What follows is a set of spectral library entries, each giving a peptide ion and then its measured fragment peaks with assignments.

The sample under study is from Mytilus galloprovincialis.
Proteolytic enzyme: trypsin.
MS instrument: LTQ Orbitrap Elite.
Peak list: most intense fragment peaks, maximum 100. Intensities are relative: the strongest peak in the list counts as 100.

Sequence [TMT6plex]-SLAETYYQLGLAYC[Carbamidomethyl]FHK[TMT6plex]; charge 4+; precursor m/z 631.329
pk 101.069 3 immonium Q
pk 110.070 5 immonium H
pk 119.048 3
pk 120.079 2 immonium F
pk 133.042 3 immonium C(cam)
pk 136.075 100 immonium Y
pk 171.112 6 int(LG)
pk 181.096 7
pk 196.143 3
pk 197.128 4
pk 204.577 2
pk 207.112 2
pk 211.619 2
pk 214.153 3 int(QL-CO)
pk 217.961 2
pk 230.169 19 whole tag
pk 238.663 2
pk 242.148 10 int(QL)
pk 251.245 11
pk 253.239 8
pk 253.253 7
pk 254.494 2
pk 255.246 10
pk 255.259 7
pk 257.253 11
pk 257.923 2
pk 259.259 9
pk 259.272 9
pk 261.267 11
pk 280.109 4
pk 284.196 4 int(LGL)
pk 284.470 2
pk 285.226 10
pk 289.206 2 a1
pk 292.127 8 int(YQ)
pk 292.940 2
pk 299.138 4
pk 301.206 4
pk 304.128 2
pk 317.200 9 b1
pk 320.387 2
pk 324.099 2 int(YC[Carbamidomethyl])
pk 351.200 2
pk 355.207 2
pk 355.233 2 int(LGLA)
pk 357.977 2
pk 363.048 2
pk 367.230 3
pk 376.272 30 y1
pk 402.288 6 a2
pk 414.291 4
pk 430.284 14 b2
pk 438.211 2
pk 447.737 2
pk 473.326 5 a3
pk 488.053 2
pk 492.250 4 y5²⁺
pk 495.318 2 y2-H2O
pk 500.338 3
pk 501.320 20 b3
pk 513.330 33 y2
pk 518.182 2
pk 528.330 14
pk 602.366 6
pk 612.818 3 y8²⁺
pk 660.397 17 y3
pk 685.397 2
pk 687.380 3
pk 703.413 5 a5
pk 711.405 2
pk 713.398 19 b5-H2O
pk 731.409 45 b5
pk 791.873 2
pk 818.532 3
pk 820.426 23 y4
pk 849.933 2
pk 866.475 6 a6
pk 869.002 3
pk 869.237 3
pk 876.458 7 b6-H2O
pk 894.468 26 b6
pk 947.035 3
pk 983.489 8 y5
pk 1007.558 4
pk 1008.877 3
pk 1044.847 3
pk 1054.516 10 y6
pk 1127.108 4
pk 1282.867 3
pk 1310.837 3
pk 1339.152 3
pk 1364.980 4
pk 1372.448 3
pk 1528.701 3
pk 1543.141 3
pk 1552.267 3
pk 1552.860 3
pk 1651.421 4
pk 1765.247 4
pk 1828.244 4
Chance of being right: 98%

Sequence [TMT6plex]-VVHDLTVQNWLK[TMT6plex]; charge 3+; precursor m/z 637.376
pk 101.070 3 immonium Q
pk 110.070 38 immonium H
pk 116.069 2
pk 120.080 19
pk 136.074 5
pk 141.101 2
pk 158.091 2
pk 170.059 2
pk 173.127 3
pk 173.148 3
pk 175.118 13
pk 183.112 2
pk 186.151 3
pk 188.158 4
pk 190.096 2
pk 201.122 6
pk 225.097 2
pk 226.081 3
pk 228.133 2
pk 229.165 2
pk 230.168 46 whole tag
pk 233.163 2
pk 243.107 5
pk 248.179 7
pk 251.246 44
pk 253.091 4
pk 253.239 49
pk 253.252 41
pk 257.253 50
pk 257.265 44
pk 259.260 48
pk 261.266 44
pk 269.187 6
pk 273.133 3
pk 287.190 3
pk 301.242 7 a1
pk 305.159 4
pk 313.241 2
pk 317.173 14
pk 322.185 3
pk 326.700 2
pk 329.236 19 b1
pk 330.267 2
pk 331.252 2
pk 340.197 2
pk 344.118 2
pk 351.309 2
pk 365.235 2
pk 376.273 40 y1
pk 386.258 3
pk 400.309 4 a2
pk 406.261 3
pk 428.304 39 b2
pk 434.257 6
pk 447.762 2 b6²⁺
pk 448.265 3
pk 472.302 3
pk 473.324 2
pk 489.355 36 y2
pk 513.353 3
pk 537.366 4 a3
pk 547.338 2
pk 548.351 12
pk 565.361 36 b3
pk 608.403 5
pk 662.365 9
pk 675.432 14 y3
pk 679.390 3
pk 680.386 100 b4
pk 701.372 2
pk 717.468 2
pk 765.475 13 a5
pk 782.332 2
pk 789.477 10 y4
pk 793.475 13 b5
pk 876.495 30
pk 877.488 3
pk 894.516 5 b6
pk 900.503 6 y5-NH3
pk 928.499 2
pk 930.476 2
pk 1091.579 2
pk 1093.584 2
pk 1100.703 2
pk 1129.615 2
pk 1205.597 4
pk 1247.702 5
pk 1258.987 2
pk 1277.691 3
pk 1362.730 14
pk 1394.207 2
pk 1400.860 2
pk 1468.092 2
pk 1499.508 2
pk 1525.042 2
pk 1595.807 11
pk 1599.830 2
pk 1601.823 2
pk 1630.684 2
pk 1833.688 2
Chance of being right: 99%

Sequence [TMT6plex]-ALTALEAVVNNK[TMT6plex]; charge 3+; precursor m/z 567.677
pk 101.070 5
pk 102.054 13 immonium E
pk 107.596 4
pk 110.070 6
pk 112.721 3
pk 113.242 4
pk 120.080 12
pk 135.934 4
pk 136.745 4
pk 141.634 3
pk 153.035 4
pk 155.081 3
pk 164.570 4
pk 175.118 6
pk 177.955 4
pk 188.159 5
pk 194.621 4
pk 200.286 4
pk 201.123 8
pk 202.751 4
pk 211.647 3
pk 230.169 57 whole tag
pk 240.151 4
pk 243.133 9 int(LE)
pk 245.264 5
pk 248.180 9
pk 253.240 21
pk 253.252 28
pk 257.253 32
pk 257.265 28
pk 259.260 37
pk 259.272 40
pk 260.533 4
pk 291.500 4
pk 294.169 4 y3-NH3²⁺
pk 298.734 4
pk 301.206 9 b1
pk 312.628 4
pk 335.367 4
pk 343.252 11
pk 376.272 23 y1
pk 388.238 4
pk 389.052 4
pk 414.289 12 b2
pk 429.061 5
pk 439.877 5
pk 442.684 4
pk 448.781 5
pk 454.496 4
pk 462.865 5
pk 470.809 4
pk 490.316 19 y2
pk 492.259 6
pk 493.360 6
pk 497.325 12 b3-H2O
pk 498.880 6
pk 506.315 8
pk 513.334 7
pk 515.334 28 b3
pk 518.345 8
pk 534.653 5
pk 586.371 100 b4
pk 587.329 21 y3-NH3
pk 593.849 4 y9²⁺
pk 604.357 42 y3
pk 612.352 5
pk 671.463 9 a5
pk 684.424 7
pk 685.926 5
pk 686.402 10 y4-NH3
pk 699.455 82 b5
pk 702.345 7
pk 703.423 26 y4
pk 713.184 5
pk 778.607 5
pk 800.500 9 a6
pk 828.495 54 b6
pk 863.440 5
pk 899.534 28 b7
pk 961.195 6
pk 971.373 6
pk 971.683 6
pk 1014.789 6
pk 1040.579 6
pk 1309.360 7
pk 1352.844 8
pk 1404.865 7
pk 1543.171 6
pk 1556.014 7
pk 1567.042 9
pk 1674.018 8
pk 1703.597 8
Chance of being right: 99%